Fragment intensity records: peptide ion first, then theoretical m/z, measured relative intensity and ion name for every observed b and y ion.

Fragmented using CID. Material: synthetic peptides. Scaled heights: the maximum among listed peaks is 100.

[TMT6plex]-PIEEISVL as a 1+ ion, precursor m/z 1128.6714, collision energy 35
#1 440.307(3%) b2
#2 569.350(12%) b3
#3 698.392(34%) b4
#4 811.476(39%) b5
#5 898.508(36%) b6
#6 997.577(100%) b7

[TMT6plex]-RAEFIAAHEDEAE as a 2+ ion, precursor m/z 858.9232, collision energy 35
#1 386.271(3%) b1
#2 400.656(3%) y7++
#3 457.308(2%) b2
#4 459.274(2%) b6++
#5 492.717(1%) y9++
#6 494.793(5%) b7++
#7 563.322(12%) b8++
#8 566.251(2%) y10++
#9 586.351(8%) b3
#10 592.210(3%) y5
#11 627.843(13%) b9++
#12 630.773(2%) y11++
#13 666.291(1%) y12++
#14 685.357(100%) b10++
#15 729.269(18%) y6
#16 733.419(7%) b4
#17 749.878(46%) b11++
#18 785.397(54%) b12++
#19 800.306(14%) y7
#20 846.503(9%) b5
#21 871.343(3%) y8
#22 917.541(17%) b6
#23 984.427(1%) y9
#24 988.578(24%) b7
#25 1125.637(6%) b8
#26 1131.495(4%) y10
#27 1331.575(2%) y12
#28 1369.706(1%) b10

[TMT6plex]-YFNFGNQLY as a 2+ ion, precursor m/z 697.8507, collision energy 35
#1 295.165(33%) y2
#2 540.302(22%) b2
#3 594.288(11%) y5
#4 654.345(44%) b3
#5 741.357(33%) y6
#6 801.413(33%) b4
#7 855.400(11%) y7
#8 858.435(11%) b5
#9 972.478(22%) b6
#10 1100.536(100%) b7

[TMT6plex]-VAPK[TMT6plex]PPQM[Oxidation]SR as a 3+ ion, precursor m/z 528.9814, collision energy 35
#1 427.797(100%) b4++
#2 497.328(100%) b3
#3 588.879(25%) b7++
#4 593.334(25%) y8++
#5 628.853(50%) y9++

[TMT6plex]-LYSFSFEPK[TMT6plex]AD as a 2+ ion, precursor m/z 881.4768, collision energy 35
#1 343.254(19%) b1
#2 506.318(20%) b2
#3 562.340(4%) y3
#4 593.350(21%) b3
#5 628.822(4%) y9++
#6 659.393(98%) y4
#7 710.353(1%) y10++
#8 740.418(16%) b4
#9 779.440(100%) b9++
#10 788.435(21%) y5
#11 814.958(71%) b10++
#12 827.450(20%) b5
#13 935.504(15%) y6
#14 974.518(13%) b6
#15 1022.536(25%) y7
#16 1103.561(68%) b7
#17 1169.604(13%) y8
#18 1200.614(1%) b8
#19 1256.636(20%) y9
#20 1419.699(21%) y10